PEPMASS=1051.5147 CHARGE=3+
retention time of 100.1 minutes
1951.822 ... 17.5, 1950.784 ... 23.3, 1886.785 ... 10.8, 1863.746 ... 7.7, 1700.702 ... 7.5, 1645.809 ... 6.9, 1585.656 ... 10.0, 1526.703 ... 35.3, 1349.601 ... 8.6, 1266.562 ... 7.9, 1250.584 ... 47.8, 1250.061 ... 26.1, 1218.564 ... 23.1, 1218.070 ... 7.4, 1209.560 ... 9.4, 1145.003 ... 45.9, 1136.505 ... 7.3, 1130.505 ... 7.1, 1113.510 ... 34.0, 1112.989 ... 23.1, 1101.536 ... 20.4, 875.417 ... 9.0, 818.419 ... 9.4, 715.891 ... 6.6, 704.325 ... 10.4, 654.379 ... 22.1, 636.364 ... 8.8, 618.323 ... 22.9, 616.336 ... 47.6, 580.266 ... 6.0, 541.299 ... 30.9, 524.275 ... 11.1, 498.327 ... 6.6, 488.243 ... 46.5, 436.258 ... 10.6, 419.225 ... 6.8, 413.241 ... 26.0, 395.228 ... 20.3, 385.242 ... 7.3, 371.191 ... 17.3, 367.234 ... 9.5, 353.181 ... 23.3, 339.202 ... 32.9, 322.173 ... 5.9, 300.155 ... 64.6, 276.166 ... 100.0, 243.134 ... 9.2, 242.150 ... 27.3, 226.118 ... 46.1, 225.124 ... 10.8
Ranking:
1. GIELQLPLPQISYDTAM(ox)NNYGSDKPDTR, highly likely
Theoretical neutral mass: 3151.5132 Da
Cleavages seen: 14 of 27
Observed mass: 3151.522 Da
Residues the ladder does not order: G1-E3, P7-L8, P9-I11, T15-M17, N18-Y20, G21-D23, P25-D26, T27-R28
Labelled peaks:
- y2, 276.166
- y4, 488.243
- y5, 616.336
- y8, 875.417
- y11, 1266.562
- y14, 1585.656
- y15, 1700.702
- y16, 1863.746
- y17, 1950.784
- y20^2+, 1145.003
- y22^2+, 1250.061
- b3, 300.155
- b4, 413.241
- b5, 541.299
- b6, 654.379
- y12-64, 1349.601
- y20-17^2+, 1136.505
- y22-64^2+, 1218.070
- b4-18, 395.228
- b5-17, 524.275
- b6-18, 636.364
- a4, 385.242
- IE-18 internal, 225.124
- PQ internal, 226.118
- LQ internal, 242.150
- IE internal, 243.134
- QLP internal, 339.202
- ELQ-18 internal, 353.181
- ELQ internal, 371.191
- PQISYD internal, 704.325

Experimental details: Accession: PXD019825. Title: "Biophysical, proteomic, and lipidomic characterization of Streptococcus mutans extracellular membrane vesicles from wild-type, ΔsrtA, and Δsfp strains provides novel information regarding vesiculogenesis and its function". Organism(s): Streptococcus mutans serotype C. Recorded for this sample: material: cytoplasmic membrane; medium: Terleckyj defined medium; genotype: sfp deletion. Digested with trypsin. The instrument in this experiment was Q Exactive HF.